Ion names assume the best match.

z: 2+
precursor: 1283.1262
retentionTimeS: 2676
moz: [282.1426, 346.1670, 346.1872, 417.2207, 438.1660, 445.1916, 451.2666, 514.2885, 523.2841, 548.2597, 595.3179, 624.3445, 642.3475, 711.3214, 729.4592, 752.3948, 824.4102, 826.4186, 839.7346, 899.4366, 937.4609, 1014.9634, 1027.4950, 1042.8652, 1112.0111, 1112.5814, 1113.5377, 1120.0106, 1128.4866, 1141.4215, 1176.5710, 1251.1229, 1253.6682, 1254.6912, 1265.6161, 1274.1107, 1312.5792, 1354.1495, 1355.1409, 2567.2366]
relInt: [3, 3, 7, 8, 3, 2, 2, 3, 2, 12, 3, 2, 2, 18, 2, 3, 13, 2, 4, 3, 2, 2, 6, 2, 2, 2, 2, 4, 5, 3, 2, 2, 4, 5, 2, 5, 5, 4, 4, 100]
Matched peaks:
y4 346.1872
y5 +A 417.2207
y6 +M 548.2597
y7 +Y 711.3214
y8 +L 824.4102
y13 1312.5792
b5 514.2885
b6 +Q 642.3475
b9 +GAE 899.4366
b10 +Q 1027.4950
b12 +LL 1253.6682
b6-18 624.3445
b8-18 752.3948
parent-18(2+) 1274.1107
Possible identities: {"TILGEQGAEQLLGQGDMLYMAGGGR": "high, 90%"}
Modifications: none
Calculated monoisotopic mass: 2564.2363 Da
Precursor error: +0.6 ppm
Explained intensity: 35%
Protein: DNA translocase FtsK (ftsK, Q9A262)
Protein positions: 675-699

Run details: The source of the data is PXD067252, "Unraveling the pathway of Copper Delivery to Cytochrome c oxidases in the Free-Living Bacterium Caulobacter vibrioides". Organism: Caulobacter vibrioides NA1000. Sample conditions: strain: NA1000; material: whole cells. For digestion, trypsin was used. The spectra were recorded on timsTOF Pro.